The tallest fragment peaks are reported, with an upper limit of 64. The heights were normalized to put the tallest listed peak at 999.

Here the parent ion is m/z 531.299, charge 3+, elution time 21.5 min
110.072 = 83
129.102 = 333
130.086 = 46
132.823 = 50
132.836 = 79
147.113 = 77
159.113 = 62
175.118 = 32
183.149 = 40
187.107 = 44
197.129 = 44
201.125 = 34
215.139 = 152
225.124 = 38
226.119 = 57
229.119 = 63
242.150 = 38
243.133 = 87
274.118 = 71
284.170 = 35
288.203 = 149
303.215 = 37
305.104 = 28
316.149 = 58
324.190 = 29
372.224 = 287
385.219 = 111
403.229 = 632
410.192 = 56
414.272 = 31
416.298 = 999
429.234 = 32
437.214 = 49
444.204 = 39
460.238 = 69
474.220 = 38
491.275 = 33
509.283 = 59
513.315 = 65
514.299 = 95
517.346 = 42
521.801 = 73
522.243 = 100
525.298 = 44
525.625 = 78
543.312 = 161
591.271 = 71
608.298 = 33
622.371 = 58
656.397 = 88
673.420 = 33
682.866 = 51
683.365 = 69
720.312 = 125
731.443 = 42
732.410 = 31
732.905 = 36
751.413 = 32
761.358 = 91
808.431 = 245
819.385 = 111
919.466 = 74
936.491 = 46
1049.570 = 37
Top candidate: KVSVELQGELHPQK
Match confidence: almost certain
Elemental formula: C70H118N20O22; Calculated monoisotopic mass: 1590.8730 Da; Intensity explained: 36%; Cleavages seen: 11 of 13; Taxon: Psylliodes chrysocephalus; Observed mass: 1590.875 Da; Residues whose order the peaks leave open: S3-V4, P12-Q13
Assignments: y1-H2O+ = 129.102, y3+ = 372.224, y7+ = 808.431, b5+ = 543.312, b6+ = 656.397, imm H = 110.072, precursor-NH3+++ = 525.625, y1+ = 147.113, y8-NH3+ = 919.466, y12++ isotope = 683.365, y8-NH3++ = 460.238, y4+ = 509.283, SVE internal = 316.149, y5+ = 622.371, y12++ = 682.866, GELH internal = 437.214, y1-NH3+ = 130.086, y8+ = 936.491, y9++ = 525.298, y9+ = 1049.570, y13++ isotope = 732.905, y4-H2O+ = 491.275, SVEL internal = 429.234, y6+ = 751.413, y13++ = 732.410, b4+ = 414.272

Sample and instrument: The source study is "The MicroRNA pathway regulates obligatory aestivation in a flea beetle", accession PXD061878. Sample source (organism): Psylliodes chrysocephalus. Experimental condition: material: whole body, adult females (pool of 4). Proteolytic enzyme: trypsin. Instrument: Q Exactive (fragmentation by HCD).